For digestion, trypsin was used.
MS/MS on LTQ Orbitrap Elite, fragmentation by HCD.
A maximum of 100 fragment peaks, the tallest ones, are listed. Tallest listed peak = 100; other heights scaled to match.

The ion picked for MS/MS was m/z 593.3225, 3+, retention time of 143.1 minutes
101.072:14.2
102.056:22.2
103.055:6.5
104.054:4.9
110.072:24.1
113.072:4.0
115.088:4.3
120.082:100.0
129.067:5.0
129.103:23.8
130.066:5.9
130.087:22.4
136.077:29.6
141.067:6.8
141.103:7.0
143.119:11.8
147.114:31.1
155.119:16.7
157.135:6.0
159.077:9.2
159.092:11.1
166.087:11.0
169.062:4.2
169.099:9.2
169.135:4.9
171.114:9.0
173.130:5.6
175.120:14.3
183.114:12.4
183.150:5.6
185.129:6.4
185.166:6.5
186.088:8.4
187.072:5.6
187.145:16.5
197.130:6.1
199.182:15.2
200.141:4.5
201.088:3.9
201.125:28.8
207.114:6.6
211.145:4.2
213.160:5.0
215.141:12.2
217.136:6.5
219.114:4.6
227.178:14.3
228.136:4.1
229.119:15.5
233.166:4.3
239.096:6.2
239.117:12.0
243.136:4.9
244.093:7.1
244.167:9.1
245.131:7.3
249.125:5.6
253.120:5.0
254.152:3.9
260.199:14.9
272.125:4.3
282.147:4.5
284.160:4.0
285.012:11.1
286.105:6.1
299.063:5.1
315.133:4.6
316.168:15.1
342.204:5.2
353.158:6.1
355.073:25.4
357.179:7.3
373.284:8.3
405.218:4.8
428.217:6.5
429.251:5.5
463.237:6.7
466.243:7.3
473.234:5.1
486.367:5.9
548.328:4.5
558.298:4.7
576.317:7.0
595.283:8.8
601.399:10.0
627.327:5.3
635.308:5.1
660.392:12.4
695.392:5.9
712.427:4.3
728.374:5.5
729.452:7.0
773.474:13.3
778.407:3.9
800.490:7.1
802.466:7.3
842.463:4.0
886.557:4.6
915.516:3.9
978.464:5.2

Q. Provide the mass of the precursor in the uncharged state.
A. The neutral mass is 1776.946 Da, from (m/z − 1.00728) × 3.

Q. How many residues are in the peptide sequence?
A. The peptide is 16 residues long.

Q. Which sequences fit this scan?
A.
#1 FPAFLEGTDAQDLLIK [0.99]

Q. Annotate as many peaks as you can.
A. 101.072 -> Q immonium, 102.056 -> E immonium, 120.082 -> F immonium, 129.103 -> y(1)-H2O, 130.087 -> y(1)-NH3, 147.114 -> y(1), 187.145 -> y(3)^2, 217.136 -> a(2), 245.131 -> b(2), 260.199 -> y(2), 315.133 -> DAQ internal, 316.168 -> b(3), 342.204 -> DLL internal, 357.179 -> QDL internal, 373.284 -> y(3), 428.217 -> AQDL internal, 429.251 -> PAFL internal, 463.237 -> b(4), 486.367 -> y(4), 548.328 -> a(5), 558.298 -> PAFLE internal, 576.317 -> b(5), 601.399 -> y(5), 712.427 -> y(6)-NH3, 729.452 -> y(6), 800.490 -> y(7), 915.516 -> y(8), 978.464 -> b(9)

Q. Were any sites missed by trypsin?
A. It has none.

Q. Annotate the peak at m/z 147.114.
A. The peak at m/z 147.114 comes from y(1), that is, the last residue (K), charge 1+.

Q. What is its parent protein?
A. non-specific serine/threonine protein kinase (YPK1, Q59QB9), residues 608 to 623.

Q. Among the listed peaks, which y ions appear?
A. y1, y2, y3, y4, y5, y6, y7 and y8.